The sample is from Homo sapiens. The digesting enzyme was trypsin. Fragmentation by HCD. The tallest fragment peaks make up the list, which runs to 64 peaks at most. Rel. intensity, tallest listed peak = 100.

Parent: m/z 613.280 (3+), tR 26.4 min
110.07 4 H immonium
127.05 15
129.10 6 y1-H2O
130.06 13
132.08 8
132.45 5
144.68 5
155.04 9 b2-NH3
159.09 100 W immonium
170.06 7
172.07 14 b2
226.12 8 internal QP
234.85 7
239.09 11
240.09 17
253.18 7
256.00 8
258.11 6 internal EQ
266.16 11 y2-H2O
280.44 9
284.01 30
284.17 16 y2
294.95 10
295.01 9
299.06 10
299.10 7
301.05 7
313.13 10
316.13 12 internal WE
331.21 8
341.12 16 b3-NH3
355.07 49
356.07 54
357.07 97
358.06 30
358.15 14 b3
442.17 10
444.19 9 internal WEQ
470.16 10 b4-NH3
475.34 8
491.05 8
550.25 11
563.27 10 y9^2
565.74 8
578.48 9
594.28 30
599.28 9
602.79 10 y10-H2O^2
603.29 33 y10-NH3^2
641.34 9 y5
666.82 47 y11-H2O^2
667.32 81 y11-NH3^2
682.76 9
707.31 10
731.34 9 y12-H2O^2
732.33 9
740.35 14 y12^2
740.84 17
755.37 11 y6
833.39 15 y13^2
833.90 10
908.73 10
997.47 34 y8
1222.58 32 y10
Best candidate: GNWEQPQNQNQTQHK picked at isotope +1
Assignment confidence: highly likely, 90%
Modified residues: none
Elemental formula: C76H113N27O27
Matched intensity: 48%
Cleavages seen: 8 of 14
Taxon: Homo sapiens
Order not fixed by the main ion series: G1-N2, E4-Q5, N8-Q9, Q11-Q13, H14-K15